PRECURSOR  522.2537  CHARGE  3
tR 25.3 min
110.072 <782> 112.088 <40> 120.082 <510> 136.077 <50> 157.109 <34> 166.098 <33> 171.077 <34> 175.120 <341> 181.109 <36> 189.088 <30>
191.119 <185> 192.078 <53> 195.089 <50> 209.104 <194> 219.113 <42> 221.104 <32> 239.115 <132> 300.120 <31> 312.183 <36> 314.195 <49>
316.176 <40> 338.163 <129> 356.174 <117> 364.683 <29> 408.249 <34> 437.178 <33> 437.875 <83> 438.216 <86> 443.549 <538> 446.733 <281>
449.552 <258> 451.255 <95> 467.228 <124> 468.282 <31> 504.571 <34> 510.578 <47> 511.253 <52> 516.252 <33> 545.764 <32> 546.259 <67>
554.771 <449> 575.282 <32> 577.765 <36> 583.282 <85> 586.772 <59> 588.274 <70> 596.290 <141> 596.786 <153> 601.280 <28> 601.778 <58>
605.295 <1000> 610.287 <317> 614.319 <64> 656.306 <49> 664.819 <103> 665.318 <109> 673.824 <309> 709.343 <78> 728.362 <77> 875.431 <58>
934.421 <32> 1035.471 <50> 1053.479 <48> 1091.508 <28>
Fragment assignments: 175.120 (y1) | 468.282 (y3) | 316.176 (y4++) | 446.733 (y6++) | 511.253 (y7++) | 554.771 (y8++) | 605.295 (y9++) | 673.824 (y10++) | 449.552 (y10+++) | 709.343 (y11++) | 219.113 (b2) | 356.174 (b3) | 157.109 (y1-H2O) | 314.195 (y2-NH3) | 451.255 (y3-NH3) | 614.319 (y4-NH3) | 728.362 (y5-NH3) | 364.683 (y5-NH3++) | 875.431 (y6-NH3) | 438.216 (y6-NH3++) | 1091.508 (y8-NH3) | 545.764 (y8-H2O++) | 546.259 (y8-NH3++) | 596.290 (y9-H2O++) | 596.786 (y9-NH3++) | 664.819 (y10-H2O++) | 665.318 (y10-NH3++) | 338.163 (b3-H2O) | 191.119 (a2) | 516.252 (precursor-H2O+++) | 171.077 (internal-TS-H2O) | 181.109 (internal-AH-CO) | 189.088 (internal-TS) | 209.104 (internal-AH) | 221.104 (internal-HT-H2O) | 239.115 (internal-HT) | 110.072 (imm(H)) | 112.088 (imm(R-NH3)) | 120.082 (imm(F)) | 136.077 (imm(Y))
Peptide: FAHTSEFNYHRR [firm, 99%]
Molecular formula: C70H97N23O19; Calculated monoisotopic mass: 1563.7331 Da; Error: +3.9 ppm; Intensity explained: 76%; Cleavages seen: 9 of 11; Protein match: Zinc finger and BTB domain-containing protein 39 (ZBTB39, O15060); Protein positions: 614-625; Taxon: Homo sapiens; Precursor neutral mass: 1563.739 Da; Residues the ladder does not order: F7-N8, H10-R11

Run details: The sample under study is from Homo sapiens. The proteins underwent trypsin digestion. Acquired with HCD fragmentation.